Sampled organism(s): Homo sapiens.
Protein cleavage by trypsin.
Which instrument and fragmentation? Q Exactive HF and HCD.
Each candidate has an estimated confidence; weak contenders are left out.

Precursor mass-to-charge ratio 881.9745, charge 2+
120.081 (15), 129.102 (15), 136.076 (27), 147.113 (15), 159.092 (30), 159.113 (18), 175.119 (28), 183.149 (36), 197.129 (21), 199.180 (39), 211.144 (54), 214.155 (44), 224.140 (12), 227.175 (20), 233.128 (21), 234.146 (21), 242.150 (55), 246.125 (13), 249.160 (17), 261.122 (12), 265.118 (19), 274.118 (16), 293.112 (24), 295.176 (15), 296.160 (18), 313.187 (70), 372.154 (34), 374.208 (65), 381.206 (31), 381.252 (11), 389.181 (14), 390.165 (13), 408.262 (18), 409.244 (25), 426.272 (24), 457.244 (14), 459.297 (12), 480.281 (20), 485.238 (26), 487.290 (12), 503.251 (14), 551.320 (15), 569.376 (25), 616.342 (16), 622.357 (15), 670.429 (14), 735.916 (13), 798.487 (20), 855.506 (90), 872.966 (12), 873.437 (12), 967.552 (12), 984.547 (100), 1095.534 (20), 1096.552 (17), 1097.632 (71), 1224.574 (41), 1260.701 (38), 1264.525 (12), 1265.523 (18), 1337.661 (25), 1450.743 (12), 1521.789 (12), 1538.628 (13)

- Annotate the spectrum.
  136.076 is Imm-Y, 175.119 is y1, 265.118 is a2, 293.112 is b2, 372.154 is b3-H2O, 374.208 is int YPL, 390.165 is b3, 485.238 is b4-H2O, 487.290 is int PLYI, 503.251 is b4, 569.376 is y5, 670.429 is y6, 735.916 is y14^2, 798.487 is y8, 855.506 is y9, 872.966 is precursor-H2O^2, 984.547 is y10, 1097.632 is y11, 1260.701 is y12

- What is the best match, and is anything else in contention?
  * EYPLYIEGGATPVVVR, very strong, 99%

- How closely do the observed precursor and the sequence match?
  m/z calculated: 881.9723. Resulting error: +2.4 ppm.